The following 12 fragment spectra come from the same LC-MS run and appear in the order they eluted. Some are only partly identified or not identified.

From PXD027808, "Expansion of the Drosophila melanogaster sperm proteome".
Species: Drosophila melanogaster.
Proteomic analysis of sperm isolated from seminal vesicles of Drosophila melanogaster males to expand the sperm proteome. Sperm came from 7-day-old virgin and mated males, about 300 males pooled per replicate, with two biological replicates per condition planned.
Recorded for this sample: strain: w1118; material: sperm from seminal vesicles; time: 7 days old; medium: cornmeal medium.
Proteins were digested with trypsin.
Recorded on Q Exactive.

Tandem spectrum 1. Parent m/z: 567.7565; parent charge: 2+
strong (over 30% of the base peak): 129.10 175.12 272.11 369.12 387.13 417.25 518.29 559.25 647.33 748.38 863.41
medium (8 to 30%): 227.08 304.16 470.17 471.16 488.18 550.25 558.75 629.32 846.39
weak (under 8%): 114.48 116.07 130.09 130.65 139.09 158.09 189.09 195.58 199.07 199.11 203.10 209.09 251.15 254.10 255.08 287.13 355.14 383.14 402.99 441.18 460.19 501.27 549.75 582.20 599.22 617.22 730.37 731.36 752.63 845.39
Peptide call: C(+39.99)KDTETLER - 0.75; other - 0.25
Observed mass: 1133.498 Da
Ion assignments: 175.12 [y1] | 304.16 [y2] | 417.25 [y3] | 518.29 [y4] | 647.33 [y5] | 748.38 [y6] | 863.41 [y7] | 272.11 [b2] | 387.13 [b3] | 488.18 [b4] | 617.22 [b5] | 158.09 [y1-NH3] | 287.13 [y2-NH3] | 501.27 [y4-NH3] | 629.32 [y5-H2O] | 730.37 [y6-H2O] | 845.39 [y7-H2O] | 254.10 [b2-H2O] | 255.08 [b2-NH3] | 369.12 [b3-H2O] | 470.17 [b4-H2O] | 599.22 [b5-H2O] | 460.19 [a4] | 558.75 [parent-H2O^2]

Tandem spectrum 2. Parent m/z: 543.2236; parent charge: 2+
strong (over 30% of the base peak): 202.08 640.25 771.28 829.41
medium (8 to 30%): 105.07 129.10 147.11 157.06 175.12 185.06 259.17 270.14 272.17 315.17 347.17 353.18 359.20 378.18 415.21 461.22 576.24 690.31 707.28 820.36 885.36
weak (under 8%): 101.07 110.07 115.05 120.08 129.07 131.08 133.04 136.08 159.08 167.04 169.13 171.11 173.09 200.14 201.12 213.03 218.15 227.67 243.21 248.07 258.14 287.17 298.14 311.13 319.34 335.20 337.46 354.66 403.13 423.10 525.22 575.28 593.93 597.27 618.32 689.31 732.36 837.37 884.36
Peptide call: SNIMDM(+15.99)C(+57.02)AK - 0.99
Calculated mass: 1084.4351 Da; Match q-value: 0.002; Observed mass: 1084.433 Da
Ion assignments: 147.11 [y1] | 218.15 [y2] | 378.18 [y3] | 525.22 [y4] | 640.25 [y5] | 771.28 [y6] | 202.08 [b2] | 315.17 [b3] | 129.10 [y1-H2O] | 200.14 [y2-H2O] | 201.12 [y2-NH3] | 461.22 [y4-CH4SO] | 576.24 [y5-CH4SO] | 707.28 [y6-CH4SO] | 185.06 [b2-NH3] | 298.14 [b3-NH3] | 287.17 [a3] | 423.10 [internal DM(+15.99)C(+57.02)] | 133.04 [Imm-C(cam)]

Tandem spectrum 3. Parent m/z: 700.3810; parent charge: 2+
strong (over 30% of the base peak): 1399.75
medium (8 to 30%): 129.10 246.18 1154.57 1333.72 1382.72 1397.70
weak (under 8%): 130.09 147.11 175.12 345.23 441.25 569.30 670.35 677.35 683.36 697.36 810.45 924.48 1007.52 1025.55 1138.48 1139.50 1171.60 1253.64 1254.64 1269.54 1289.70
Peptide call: (+42.01)-RIEQQINTEVK - 0.70; other - 0.30
Observed mass: 1398.747 Da
Ion assignments: 147.11 [y1] | 246.18 [y2] | 441.25 [b3] | 569.30 [b4] | 697.36 [b5] | 810.45 [b6] | 924.48 [b7] | 1025.55 [b8] | 1154.57 [b9] | 1253.64 [b10] | 129.10 [y1-H2O] | 130.09 [y1-NH3] | 1007.52 [b8-H2O] | 1399.75 [parent] | 1254.64 [b10 isotope]

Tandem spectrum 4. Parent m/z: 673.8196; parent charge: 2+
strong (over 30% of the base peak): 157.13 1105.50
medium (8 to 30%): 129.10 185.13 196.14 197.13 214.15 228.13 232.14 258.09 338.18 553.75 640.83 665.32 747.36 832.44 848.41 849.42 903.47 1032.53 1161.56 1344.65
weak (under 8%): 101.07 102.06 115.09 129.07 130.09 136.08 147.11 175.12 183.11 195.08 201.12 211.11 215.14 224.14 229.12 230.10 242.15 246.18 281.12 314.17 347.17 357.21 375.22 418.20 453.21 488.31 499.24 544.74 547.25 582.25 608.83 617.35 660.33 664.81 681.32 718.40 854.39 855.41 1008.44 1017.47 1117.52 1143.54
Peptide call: QLPC(+57.02)TSLEAN(+0.98)GR - 0.99
Calculated mass: 1345.6296 Da; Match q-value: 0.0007; Observed mass: 1345.625 Da
Ion assignments: 175.12 [y1] | 232.14 [y2] | 347.17 [y3] | 418.20 [y4] | 547.25 [y5] | 660.33 [y6] | 747.36 [y7] | 848.41 [y8] | 1008.44 [y9] | 1105.50 [y10] | 242.15 [b2] | 499.24 [b4] | 544.74 [y10-NH3^2] | 224.14 [b2-H2O] | 101.07 [a1] | 214.15 [a2] | 664.81 [parent-H2O^2] | 183.11 [internal SL-H2O] | 201.12 [internal SL] | 230.10 [internal PC(+57.02)-CO] | 258.09 [internal PC(+57.02)] | 314.17 [internal LEA] | 102.06 [Imm-E]

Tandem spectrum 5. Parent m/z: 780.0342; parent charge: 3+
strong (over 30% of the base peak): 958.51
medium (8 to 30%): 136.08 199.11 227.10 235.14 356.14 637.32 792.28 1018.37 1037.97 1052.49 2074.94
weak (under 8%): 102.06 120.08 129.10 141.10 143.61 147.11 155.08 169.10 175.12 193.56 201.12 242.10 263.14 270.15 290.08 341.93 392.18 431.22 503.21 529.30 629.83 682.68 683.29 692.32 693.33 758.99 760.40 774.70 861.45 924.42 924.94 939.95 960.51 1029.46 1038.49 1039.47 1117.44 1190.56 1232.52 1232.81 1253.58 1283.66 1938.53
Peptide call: VYPEEFC(+57.02)EPEVPTLSRPC(+57.02)K selected as M+1 - 0.90
Calculated mass: 2336.0817 Da; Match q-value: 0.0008; Observed mass: 2337.081 Da (M+1 peak)
Ion assignments: 147.11 [y1] | 760.40 [y6] | 861.45 [y7] | 958.51 [y8] | 529.30 [y9^2] | 1283.66 [y11] | 924.94 [y15^2] | 2074.94 [y17] | 1037.97 [y17^2] | 692.32 [y17^3] | 263.14 [b2] | 129.10 [y1-H2O] | 1029.46 [y17-NH3^2] | 235.14 [a2] | 199.11 [internal PT] | 201.12 [internal LS] | 227.10 [internal PE] | 290.08 [internal C(+57.02)E] | 356.14 [internal PEE] | 503.21 [internal PEEF] | 792.28 [internal PEEFC(+57.02)E] | 102.06 [Imm-E] | 120.08 [Imm-F] | 136.08 [Imm-Y]

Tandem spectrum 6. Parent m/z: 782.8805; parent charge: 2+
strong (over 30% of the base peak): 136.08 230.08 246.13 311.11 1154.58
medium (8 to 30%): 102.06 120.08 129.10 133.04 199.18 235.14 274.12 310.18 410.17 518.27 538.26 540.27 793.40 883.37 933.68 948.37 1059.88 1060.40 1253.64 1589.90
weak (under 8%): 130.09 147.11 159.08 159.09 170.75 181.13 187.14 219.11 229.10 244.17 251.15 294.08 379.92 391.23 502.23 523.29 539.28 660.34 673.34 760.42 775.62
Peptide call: YM(+15.99)VPTYESSVFPK selected as M+1 - 0.99
Calculated mass: 1562.7327 Da; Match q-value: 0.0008; Observed mass: 1563.746 Da (M+1 peak)
Ion assignments: 147.11 [y1] | 244.17 [y2] | 391.23 [y3] | 1154.58 [y10] | 1253.64 [y11] | 311.11 [b2] | 410.17 [b3] | 129.10 [y1-H2O] | 130.09 [y1-NH3] | 102.06 [Imm-E] | 120.08 [Imm-F] | 136.08 [Imm-Y]

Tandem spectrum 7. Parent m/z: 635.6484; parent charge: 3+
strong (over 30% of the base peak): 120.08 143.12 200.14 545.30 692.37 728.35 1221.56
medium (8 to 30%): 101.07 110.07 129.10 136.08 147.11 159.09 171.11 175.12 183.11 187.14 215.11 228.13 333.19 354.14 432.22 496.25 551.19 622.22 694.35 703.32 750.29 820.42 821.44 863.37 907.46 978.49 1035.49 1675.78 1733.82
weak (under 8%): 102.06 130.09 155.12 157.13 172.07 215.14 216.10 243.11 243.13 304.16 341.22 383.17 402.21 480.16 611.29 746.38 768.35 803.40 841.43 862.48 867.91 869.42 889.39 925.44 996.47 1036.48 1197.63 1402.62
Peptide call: AVGGGATGIWSN(+0.98)SHYIWK - 0.80; other - 0.20
Observed mass: 1903.923 Da
Ion assignments: 147.11 [y1] | 333.19 [y2] | 1035.49 [y8] | 1221.56 [y9] | 611.29 [y9^2] | 867.91 [y16^2] | 171.11 [b2] | 228.13 [b3] | 129.10 [y1-H2O] | 130.09 [y1-NH3] | 496.25 [b7-H2O] | 143.12 [a2] | 200.14 [a3] | 172.07 [internal GGG] | 243.11 [internal GGGA] | 110.07 [Imm-H] | 136.08 [Imm-Y] | 159.09 [Imm-W]

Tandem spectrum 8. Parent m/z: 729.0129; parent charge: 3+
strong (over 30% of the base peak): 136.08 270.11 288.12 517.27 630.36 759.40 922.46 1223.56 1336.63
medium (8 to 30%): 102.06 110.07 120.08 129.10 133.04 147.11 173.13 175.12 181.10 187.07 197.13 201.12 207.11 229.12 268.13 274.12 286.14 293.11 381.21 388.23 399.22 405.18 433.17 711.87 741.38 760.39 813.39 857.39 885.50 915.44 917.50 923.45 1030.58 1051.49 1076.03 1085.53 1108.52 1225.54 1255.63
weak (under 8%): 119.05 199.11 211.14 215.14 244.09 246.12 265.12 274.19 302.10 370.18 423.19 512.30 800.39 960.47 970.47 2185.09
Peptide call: ADTYPTSILN(+0.98)GEYEIENVR - 0.90
Calculated mass: 2184.0223 Da; Observed mass: 2184.017 Da
Ion assignments: 175.12 [y1] | 274.19 [y2] | 388.23 [y3] | 517.27 [y4] | 630.36 [y5] | 759.40 [y6] | 922.46 [y7] | 1108.52 [y9] | 1223.56 [y10] | 1336.63 [y11] | 187.07 [b2] | 288.12 [b3] | 741.38 [y6-H2O] | 270.11 [b3-H2O] | 433.17 [b4-H2O] | 173.13 [internal SI-CO] | 181.10 [internal PT-H2O] | 199.11 [internal PT] | 201.12 [internal SI] | 229.12 [internal LN(+0.98)] | 244.09 [internal EN] | 265.12 [internal TY] | 268.13 [internal PTS-H2O] | 286.14 [internal PTS] | 293.11 [internal EY] | 302.10 [internal N(+0.98)GE] | 399.22 [internal PTSI] | 102.06 [Imm-E] | 136.08 [Imm-Y]

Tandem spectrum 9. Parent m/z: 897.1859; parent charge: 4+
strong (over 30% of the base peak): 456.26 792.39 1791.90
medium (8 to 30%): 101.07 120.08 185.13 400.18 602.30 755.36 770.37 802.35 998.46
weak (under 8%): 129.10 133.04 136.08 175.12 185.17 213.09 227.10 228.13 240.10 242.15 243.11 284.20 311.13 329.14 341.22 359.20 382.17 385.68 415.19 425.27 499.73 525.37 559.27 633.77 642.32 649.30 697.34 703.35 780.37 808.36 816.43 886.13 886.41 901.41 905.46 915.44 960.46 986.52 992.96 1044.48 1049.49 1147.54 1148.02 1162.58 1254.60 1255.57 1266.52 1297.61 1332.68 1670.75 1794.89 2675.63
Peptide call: none found
Observed mass: 3584.714 Da

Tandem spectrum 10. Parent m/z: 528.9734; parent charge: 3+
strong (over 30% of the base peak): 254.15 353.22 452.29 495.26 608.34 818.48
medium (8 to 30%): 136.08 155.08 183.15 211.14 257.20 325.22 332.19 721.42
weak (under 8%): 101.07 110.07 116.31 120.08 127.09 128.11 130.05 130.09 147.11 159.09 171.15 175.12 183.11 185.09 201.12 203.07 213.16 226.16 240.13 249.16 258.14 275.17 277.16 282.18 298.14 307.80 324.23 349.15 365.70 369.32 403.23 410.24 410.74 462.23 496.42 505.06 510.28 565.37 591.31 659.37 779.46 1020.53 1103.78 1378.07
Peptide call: (+26.02)-AGVVVLSDPLLYGQK - 0.90
Calculated mass: 1583.8923 Da; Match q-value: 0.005; Observed mass: 1583.898 Da
Ion assignments: 147.11 [y1] | 275.17 [y2] | 332.19 [y3] | 495.26 [y4] | 608.34 [y5] | 721.42 [y6] | 818.48 [y7] | 1020.53 [y9] | 155.08 [b2] | 254.15 [b3] | 353.22 [b4] | 452.29 [b5] | 565.37 [b6] | 130.09 [y1-NH3] | 258.14 [y2-NH3] | 591.31 [y5-NH3] | 127.09 [a2] | 226.16 [a3] | 325.22 [a4] | 183.11 [internal LS-H2O] | 183.15 [internal PL-CO] | 201.12 [internal LS] | 203.07 [internal SD] | 211.14 [internal PL] | 213.16 [internal VL] | 249.16 [internal LY-CO] | 277.16 [internal LY] | 324.23 [internal PLL] | 349.15 [internal YGQ] | 462.23 [internal LYGQ] | 101.07 [Imm-Q] | 136.08 [Imm-Y]

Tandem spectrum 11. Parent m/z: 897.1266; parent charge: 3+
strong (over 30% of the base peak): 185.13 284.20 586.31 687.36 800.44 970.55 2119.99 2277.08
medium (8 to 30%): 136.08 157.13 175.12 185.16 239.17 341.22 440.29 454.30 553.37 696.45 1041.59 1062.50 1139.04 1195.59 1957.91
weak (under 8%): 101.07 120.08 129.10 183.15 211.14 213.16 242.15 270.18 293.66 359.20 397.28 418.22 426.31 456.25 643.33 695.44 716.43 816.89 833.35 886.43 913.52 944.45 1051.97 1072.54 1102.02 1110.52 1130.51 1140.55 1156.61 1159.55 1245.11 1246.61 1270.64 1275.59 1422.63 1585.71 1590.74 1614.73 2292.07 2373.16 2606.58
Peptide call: unassigned
Observed mass: 2688.358 Da

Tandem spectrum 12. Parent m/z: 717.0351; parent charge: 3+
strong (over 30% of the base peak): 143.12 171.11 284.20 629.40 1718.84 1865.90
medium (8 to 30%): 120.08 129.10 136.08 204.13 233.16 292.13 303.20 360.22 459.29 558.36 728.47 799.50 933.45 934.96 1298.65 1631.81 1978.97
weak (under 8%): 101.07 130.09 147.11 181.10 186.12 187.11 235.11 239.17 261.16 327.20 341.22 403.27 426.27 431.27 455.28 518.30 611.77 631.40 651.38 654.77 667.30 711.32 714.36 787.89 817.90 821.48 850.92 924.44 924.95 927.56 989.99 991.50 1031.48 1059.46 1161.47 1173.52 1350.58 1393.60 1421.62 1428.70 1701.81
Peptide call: GLLFSGFEGEYQAVAVVGVGK, carrying a sodium ion in place of a proton (+21.982 Da) at an undetermined site - 0.90
Observed mass: 2148.083 Da
Ion assignments: 147.11 [y1] | 204.13 [y2] | 303.20 [y3] | 360.22 [y4] | 459.29 [y5] | 558.36 [y6] | 629.40 [y7] | 728.47 [y8] | 799.50 [y9] | 927.56 [y10] | 1298.65 [y13] | 714.36 [y14^2] | 787.89 [y15^2] | 1631.81 [y16] | 1718.84 [y17] | 1865.90 [y18] | 933.45 [y18^2] | 1978.97 [y19] | 989.99 [y19^2] | 171.11 [b2] | 284.20 [b3] | 431.27 [b4] | 518.30 [b5] | 1059.46 [b10] | 1350.58 [b12] | 1421.62 [b13] | 129.10 [y1-H2O] | 130.09 [y1-NH3] | 186.12 [y2-H2O] | 187.11 [y2-NH3] | 1701.81 [y17-NH3] | 850.92 [y17-H2O^2] | 924.44 [y18-H2O^2] | 924.95 [y18-NH3^2] | 143.12 [a2] | 403.27 [a4] | 1031.48 [a10] | 233.16 [internal LF-CO] | 235.11 [internal FS] | 261.16 [internal LF] | 292.13 [internal YQ] | 327.20 [internal AVVG] | 341.22 [internal AVAV] | 101.07 [Imm-Q] | 120.08 [Imm-F] | 136.08 [Imm-Y]